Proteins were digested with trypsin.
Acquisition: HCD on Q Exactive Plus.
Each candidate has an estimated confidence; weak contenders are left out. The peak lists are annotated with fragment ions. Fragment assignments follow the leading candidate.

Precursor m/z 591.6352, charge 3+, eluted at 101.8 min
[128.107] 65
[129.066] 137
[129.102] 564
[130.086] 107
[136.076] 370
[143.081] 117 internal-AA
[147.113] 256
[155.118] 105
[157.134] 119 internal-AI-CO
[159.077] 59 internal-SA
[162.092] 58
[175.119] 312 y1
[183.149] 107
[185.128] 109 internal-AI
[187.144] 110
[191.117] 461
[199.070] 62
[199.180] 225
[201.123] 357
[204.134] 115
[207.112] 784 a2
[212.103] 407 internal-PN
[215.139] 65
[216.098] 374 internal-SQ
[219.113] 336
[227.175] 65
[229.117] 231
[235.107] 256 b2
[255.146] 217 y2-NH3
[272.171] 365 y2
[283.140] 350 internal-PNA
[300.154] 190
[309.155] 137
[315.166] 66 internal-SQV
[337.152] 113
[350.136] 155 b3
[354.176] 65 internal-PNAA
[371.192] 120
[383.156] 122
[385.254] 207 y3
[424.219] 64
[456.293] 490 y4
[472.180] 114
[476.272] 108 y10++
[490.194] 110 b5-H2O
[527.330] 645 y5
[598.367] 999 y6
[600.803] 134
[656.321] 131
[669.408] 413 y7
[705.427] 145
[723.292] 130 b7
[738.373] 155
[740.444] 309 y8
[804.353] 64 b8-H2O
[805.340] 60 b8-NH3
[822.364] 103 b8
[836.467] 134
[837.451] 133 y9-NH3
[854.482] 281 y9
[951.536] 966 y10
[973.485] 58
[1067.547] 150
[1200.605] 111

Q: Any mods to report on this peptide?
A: No, nothing to report.

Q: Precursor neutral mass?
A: 1771.884 Da, found by subtracting 1.00728 from the m/z and multiplying the difference by 3.

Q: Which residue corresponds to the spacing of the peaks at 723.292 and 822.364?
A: The gap is 99.072, which matches valine (V), residue mass 99.068.

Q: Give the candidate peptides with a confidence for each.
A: SFDSASQVPNAAAAAIPR, 99%

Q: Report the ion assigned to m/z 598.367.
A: The annotation at m/z 598.367 is y6, which stands for the last 6 residues (AAAIPR), charge 1+.

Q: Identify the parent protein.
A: Cytospin-A (Specc1l, Q2KN98), residues 848 to 865.

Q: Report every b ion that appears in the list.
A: b2, b3, b7 and b8.